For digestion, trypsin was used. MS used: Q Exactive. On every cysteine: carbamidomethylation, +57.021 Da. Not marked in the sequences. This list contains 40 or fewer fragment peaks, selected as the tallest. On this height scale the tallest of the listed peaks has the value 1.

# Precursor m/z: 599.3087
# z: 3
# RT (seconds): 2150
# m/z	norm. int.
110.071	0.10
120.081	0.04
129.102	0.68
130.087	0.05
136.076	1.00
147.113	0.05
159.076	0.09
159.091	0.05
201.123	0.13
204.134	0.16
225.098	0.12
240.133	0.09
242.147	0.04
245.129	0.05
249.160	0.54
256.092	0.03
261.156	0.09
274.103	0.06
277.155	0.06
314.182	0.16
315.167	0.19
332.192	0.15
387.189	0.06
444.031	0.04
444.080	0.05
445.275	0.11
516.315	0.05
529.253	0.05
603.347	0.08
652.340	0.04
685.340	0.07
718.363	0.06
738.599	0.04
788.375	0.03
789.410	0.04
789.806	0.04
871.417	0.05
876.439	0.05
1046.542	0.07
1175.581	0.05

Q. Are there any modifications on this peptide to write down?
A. Negative.

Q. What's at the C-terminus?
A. K (lysine).

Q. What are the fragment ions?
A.
y1 +K: 147.11
y2 +G: 204.13
y3 +Q: 332.19
y4 +I: 445.28
y5 +A: 516.32
y6 +S: 603.35
y7 +D: 718.36
y8 +A: 789.41
y9 +S: 876.44
y11 +GL: 1046.54
y12 +E: 1175.58
y13(2+) +K: 652.34
b2 +LY: 277.16
y1-H2O: 129.10
y1-NH3: 130.09
y3-H2O: 314.18
y3-NH3: 315.17
b15-NH3(2+): 788.38
a2: 249.16
internal SA: 159.08
internal LS: 201.12
internal SAD-H2O: 256.09
internal SAD: 274.10
internal EKE: 387.19
immonium Y: 136.08

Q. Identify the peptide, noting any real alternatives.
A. LYSEKEGLSADSAIQGK (99%)